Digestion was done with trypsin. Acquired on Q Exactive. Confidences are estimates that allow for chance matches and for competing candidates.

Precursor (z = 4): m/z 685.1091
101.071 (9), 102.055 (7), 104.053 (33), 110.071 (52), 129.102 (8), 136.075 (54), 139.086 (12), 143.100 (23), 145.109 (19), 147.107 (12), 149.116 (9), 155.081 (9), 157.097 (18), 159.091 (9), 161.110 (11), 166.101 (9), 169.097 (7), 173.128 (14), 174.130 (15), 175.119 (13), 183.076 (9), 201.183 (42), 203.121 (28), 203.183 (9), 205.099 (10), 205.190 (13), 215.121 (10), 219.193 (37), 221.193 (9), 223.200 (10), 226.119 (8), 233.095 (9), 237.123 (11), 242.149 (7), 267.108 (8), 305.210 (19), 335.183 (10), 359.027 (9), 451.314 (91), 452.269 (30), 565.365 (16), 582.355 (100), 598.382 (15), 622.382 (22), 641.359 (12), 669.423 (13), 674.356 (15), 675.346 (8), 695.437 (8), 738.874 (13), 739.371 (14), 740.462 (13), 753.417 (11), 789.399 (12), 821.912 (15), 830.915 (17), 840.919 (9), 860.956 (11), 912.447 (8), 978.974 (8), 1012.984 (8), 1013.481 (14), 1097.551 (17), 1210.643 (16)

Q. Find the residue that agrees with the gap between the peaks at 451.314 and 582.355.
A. A difference of 131.041 is observed; it matches methionine (M), residue mass 131.040.

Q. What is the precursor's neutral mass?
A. 2736.407 Da, from (m/z − 1.00728) × 4.

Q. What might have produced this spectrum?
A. (+304.21)-FIGMESAGIHETTYNSIMK(+304.21) (prob. 99%)

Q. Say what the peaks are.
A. y1 451.314, y2 582.355, y3 695.437, b1 452.269, b2 565.365, b3 622.382, b4 753.417, b8 1097.551, b9 1210.643, b10 2+ 674.356, b11 2+ 738.874, b12 2+ 789.399, y12-NH3 2+ 840.919, b13-H2O 2+ 830.915, b14-H2O 2+ 912.447, b16-H2O 2+ 1012.984, b16-NH3 2+ 1013.481, AGI internal 242.149, HE internal 267.108, immonium E 102.055, immonium M 104.053, immonium H 110.071, immonium Y 136.075, intact tag 305.210, b11 2+ isotope 739.371

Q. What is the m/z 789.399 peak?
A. It is b12 2+ at m/z 789.399: the first 12 residues (FIGMESAGIHET), charge 2+.

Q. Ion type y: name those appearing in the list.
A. y1, y2 and y3.